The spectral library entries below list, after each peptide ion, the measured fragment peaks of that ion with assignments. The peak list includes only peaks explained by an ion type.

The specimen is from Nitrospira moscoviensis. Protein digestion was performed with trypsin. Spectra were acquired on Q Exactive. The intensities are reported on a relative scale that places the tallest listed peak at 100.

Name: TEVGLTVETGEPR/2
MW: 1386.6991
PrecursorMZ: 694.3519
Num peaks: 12
112.087 8 imm(R-NH3)
158.092 12 y1-NH3
175.118 100 y1
203.102 15 a2
231.096 40 b2
255.144 7 y2-NH3
272.171 21 y2
688.322 14 y6
787.388 10 y7
888.437 17 y8
1058.542 18 y10
1157.604 15 y11
Chance of being right: 99%